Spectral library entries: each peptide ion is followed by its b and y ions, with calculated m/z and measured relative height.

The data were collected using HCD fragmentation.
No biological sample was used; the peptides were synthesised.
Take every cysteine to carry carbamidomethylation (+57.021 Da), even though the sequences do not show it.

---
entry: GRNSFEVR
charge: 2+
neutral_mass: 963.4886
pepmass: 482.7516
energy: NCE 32
ms2:
  175.119: 44  # y1
  214.130: 10  # b2
  274.187: 94  # y2
  403.230: 6  # y3
  454.241: 5  # y7²⁺
  550.298: 11  # y4
  562.273: 8  # b5
  637.330: 15  # y5
  691.316: 100  # b6
  751.373: 35  # y6
  790.384: 14  # b7

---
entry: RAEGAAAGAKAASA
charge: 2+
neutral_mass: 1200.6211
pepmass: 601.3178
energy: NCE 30
ms2:
  177.087: 10  # y2
  228.146: 2  # b2
  248.124: 2  # y3
  319.161: 3  # y4
  378.193: 4  # b9²⁺
  442.241: 10  # b10²⁺
  447.256: 7  # y5
  477.759: 100  # b11²⁺
  485.247: 2  # b5
  513.278: 87  # b12²⁺
  556.284: 8  # b6
  556.794: 26  # b13²⁺
  575.315: 3  # y7
  627.321: 16  # b7
  684.342: 15  # b8
  755.379: 65  # b9
  883.474: 18  # b10
  954.512: 4  # b11
  974.490: 2  # y12
  1025.549: 3  # b12

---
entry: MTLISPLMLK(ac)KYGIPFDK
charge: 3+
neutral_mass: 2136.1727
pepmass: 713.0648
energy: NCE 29
ms2:
  147.113: 7  # y1
  233.095: 38  # b2
  262.140: 13  # y2
  346.180: 20  # b3
  409.208: 5  # y3
  459.264: 4  # b4
  484.266: 2  # y8²⁺
  506.261: 89  # y4
  546.296: 3  # b5
  569.319: 1  # y9²⁺
  619.345: 4  # y5
  625.861: 3  # y10²⁺
  676.366: 10  # y6
  691.381: 9  # y11²⁺
  747.923: 5  # y12²⁺
  796.449: 66  # y13²⁺
  839.430: 14  # y7
  839.965: 100  # y14²⁺
  896.508: 40  # y15²⁺
  953.050: 37  # y16²⁺
  967.525: 13  # y8
  1003.573: 20  # y17²⁺
  1137.630: 13  # y9
  1250.714: 9  # y10
  1381.755: 6  # y11
  1591.892: 3  # y13

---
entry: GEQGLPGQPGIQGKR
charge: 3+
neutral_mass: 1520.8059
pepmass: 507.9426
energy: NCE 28
ms2:
  175.119: 2  # y1
  187.071: 12  # b2
  315.130: 4  # b3
  360.235: 2  # y3
  372.151: 4  # b4
  378.230: 10  # y7²⁺
  442.259: 1  # y8²⁺
  470.770: 4  # y9²⁺
  485.235: 4  # b5
  488.294: 3  # y4
  519.296: 100  # y10²⁺
  575.838: 5  # y11²⁺
  604.349: 15  # y12²⁺
  658.399: 2  # y6
  668.378: 5  # y13²⁺
  755.452: 22  # y7
  940.532: 2  # y9
  1037.585: 3  # y10

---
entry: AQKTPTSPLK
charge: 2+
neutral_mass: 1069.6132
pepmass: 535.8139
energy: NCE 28
ms2:
  147.113: 17  # y1
  200.103: 49  # b2
  260.197: 2  # y2
  328.198: 17  # b3
  357.250: 16  # y3
  406.219: 2  # b8²⁺
  429.246: 30  # b4
  436.266: 39  # y8²⁺
  444.282: 6  # y4
  500.295: 14  # y9²⁺
  526.298: 2  # b5
  545.329: 4  # y5
  642.382: 98  # y6
  714.378: 4  # b7
  743.430: 86  # y7
  871.525: 100  # y8
  924.515: 10  # b9

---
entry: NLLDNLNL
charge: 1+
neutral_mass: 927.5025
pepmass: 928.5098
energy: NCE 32
ms2:
  228.134: 100  # b2
  246.145: 19  # y2
  341.218: 54  # b3
  359.229: 7  # y3
  456.245: 49  # b4
  473.272: 4  # y4
  570.288: 36  # b5
  683.372: 52  # b6

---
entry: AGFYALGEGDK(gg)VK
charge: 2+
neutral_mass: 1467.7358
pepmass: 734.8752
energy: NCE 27
ms2:
  147.113: 15  # y1
  246.181: 6  # y2
  276.134: 19  # b3
  439.198: 16  # b4
  488.319: 5  # y3
  510.235: 29  # b5
  515.780: 3  # y9²⁺
  597.312: 13  # y10²⁺
  603.346: 4  # y4
  623.319: 14  # b6
  660.367: 21  # y5
  661.822: 4  # b12²⁺
  670.846: 7  # y11²⁺
  789.410: 18  # y6
  846.432: 100  # y7
  959.516: 57  # y8
  1030.553: 44  # y9
  1193.616: 15  # y10

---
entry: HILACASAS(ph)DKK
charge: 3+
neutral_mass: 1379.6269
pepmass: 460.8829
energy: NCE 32
ms2:
  147.113: 22  # y1
  251.150: 45  # b2
  275.208: 49  # y2
  298.155: 8  # b5²⁺
  364.234: 39  # b3
  377.189: 7  # b7²⁺
  390.235: 8  # y3
  435.271: 100  # b4
  595.302: 64  # b5
  666.339: 26  # b6
  715.302: 11  # y6
  753.371: 3  # b7
  786.339: 5  # y7

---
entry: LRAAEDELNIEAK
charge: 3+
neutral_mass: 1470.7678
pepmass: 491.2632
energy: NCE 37
ms2:
  147.113: 19  # y1
  218.150: 43  # y2
  270.192: 10  # b2
  271.158: 2  # b5²⁺
  328.672: 3  # b6²⁺
  341.230: 9  # b3
  347.193: 23  # y3
  393.193: 1  # b7²⁺
  408.727: 2  # y7²⁺
  412.267: 26  # b4
  460.277: 21  # y4
  541.309: 29  # b5
  574.320: 42  # y5
  656.336: 100  # b6
  687.404: 15  # y6
  785.379: 62  # b7
  816.446: 2  # y7
  898.463: 4  # b8
  1012.506: 5  # b9

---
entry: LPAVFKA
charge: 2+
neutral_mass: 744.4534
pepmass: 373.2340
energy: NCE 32
ms2:
  211.144: 9  # b2
  218.150: 45  # y2
  268.166: 67  # y5²⁺
  282.181: 5  # b3
  316.692: 100  # y6²⁺
  365.218: 44  # y3
  381.250: 2  # b4
  464.287: 30  # y4
  535.324: 55  # y5
  632.377: 22  # y6

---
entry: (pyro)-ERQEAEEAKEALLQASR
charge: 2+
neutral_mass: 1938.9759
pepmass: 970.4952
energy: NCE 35
ms2:
  175.119: 68  # y1
  262.151: 16  # y2
  268.140: 92  # b2
  333.188: 25  # y3
  396.199: 26  # b3
  461.247: 37  # y4
  525.242: 70  # b4
  574.331: 38  # y5
  627.291: 19  # b11²⁺
  687.415: 20  # y6
  725.321: 62  # b6
  758.452: 100  # y7
  854.364: 76  # b7
  887.495: 56  # y8
  925.401: 43  # b8
  1015.589: 38  # y9
  1053.496: 21  # b9
  1086.627: 69  # y10
  1182.539: 37  # b10
  1215.669: 45  # y11
  1344.712: 28  # y12
  1366.660: 27  # b12
  1415.749: 36  # y13
  1479.744: 25  # b13
  1544.792: 12  # y14
  1672.850: 20  # y15